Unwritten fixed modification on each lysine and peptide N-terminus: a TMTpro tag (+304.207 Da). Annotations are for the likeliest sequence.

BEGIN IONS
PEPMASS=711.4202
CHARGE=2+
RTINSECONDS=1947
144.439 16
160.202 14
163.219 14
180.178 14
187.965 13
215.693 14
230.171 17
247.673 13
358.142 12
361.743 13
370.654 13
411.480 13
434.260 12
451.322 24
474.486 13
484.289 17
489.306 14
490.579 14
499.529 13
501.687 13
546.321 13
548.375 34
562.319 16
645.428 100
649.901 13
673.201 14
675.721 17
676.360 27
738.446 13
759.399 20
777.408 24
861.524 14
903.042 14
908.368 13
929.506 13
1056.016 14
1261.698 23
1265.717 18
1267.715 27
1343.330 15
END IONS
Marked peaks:
- 451.322: y1
- 548.375: y2
- 645.428: y3
- 434.260: b1
- 562.319: b2
- 676.360: b3
- 777.408: b4
- 759.399: b4-18
Proposed peptide: EQNTPPK - 99%
Molecular formula: C50[13C]14H106N12[15N]4O19
Calculated monoisotopic mass: 1420.8171 Da
Mass error: +6.1 ppm
Intensity explained: 35%
Cleavages seen: 6 of 6
Protein: La-related protein 4B (Larp4b, Q6A0A2)
Organism: Mus musculus

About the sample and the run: In terms of species, the sample is from Mus musculus. The sample: run type: fraction series; material: hippocampus; fraction: 34. Proteins were proteolysed with trypsin. Fragmentation: HCD; instrument: Orbitrap Exploris 480.